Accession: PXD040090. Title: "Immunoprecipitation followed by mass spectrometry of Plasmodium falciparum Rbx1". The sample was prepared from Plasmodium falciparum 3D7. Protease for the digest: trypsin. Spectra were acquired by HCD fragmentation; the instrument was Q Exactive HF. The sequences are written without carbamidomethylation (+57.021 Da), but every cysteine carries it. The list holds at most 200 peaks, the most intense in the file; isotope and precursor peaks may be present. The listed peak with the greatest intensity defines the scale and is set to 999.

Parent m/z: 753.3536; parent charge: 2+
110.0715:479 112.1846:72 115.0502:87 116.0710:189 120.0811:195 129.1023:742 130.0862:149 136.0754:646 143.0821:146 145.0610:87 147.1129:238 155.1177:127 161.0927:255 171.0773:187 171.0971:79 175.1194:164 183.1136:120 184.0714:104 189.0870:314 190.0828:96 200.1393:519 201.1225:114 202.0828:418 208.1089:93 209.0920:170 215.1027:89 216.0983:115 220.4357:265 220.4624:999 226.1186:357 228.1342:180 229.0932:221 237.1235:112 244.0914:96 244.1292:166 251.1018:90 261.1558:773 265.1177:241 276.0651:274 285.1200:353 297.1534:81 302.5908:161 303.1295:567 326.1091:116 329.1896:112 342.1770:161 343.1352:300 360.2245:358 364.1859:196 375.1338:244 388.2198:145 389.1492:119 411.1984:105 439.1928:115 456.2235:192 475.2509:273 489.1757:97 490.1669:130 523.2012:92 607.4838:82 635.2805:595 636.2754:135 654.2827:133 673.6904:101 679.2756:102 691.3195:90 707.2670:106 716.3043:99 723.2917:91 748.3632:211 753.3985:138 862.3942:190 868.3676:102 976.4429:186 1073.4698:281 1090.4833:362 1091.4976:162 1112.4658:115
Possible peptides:
  TSNINNNICDVNK [0.99]
Formula: C59H100N20O24S
Explained intensity: 41%
Bonds covered: 10 of 12
From protein: CCR4-NOT transcription complex subunit 1, putative (PF3D7_1103800, Q8IIW4)
Protein positions: 1042-1054
Taxon: Plasmodium falciparum
Measured neutral mass: 1504.693 Da
Ion assignments:
261.1558  y2+
129.1023  y1-H2O+
635.2805  y5+
303.1295  b3+
1090.4833  y9+
360.2245  y3+
285.1200  b3-H2O+
189.0870  b2+
343.1352  int(NNN)
1073.4698  y9-NH3+
475.2509  y4+
161.0927  a2+
375.1338  int(CDV)
147.1129  y1+
748.3632  y6+
171.0773  b2-H2O+
976.4429  y8+
244.1292  y2-NH3+
342.1770  int(NIN)
130.0862  y1-NH3+
389.1492  int(ICD)
489.1757  int(CDVN)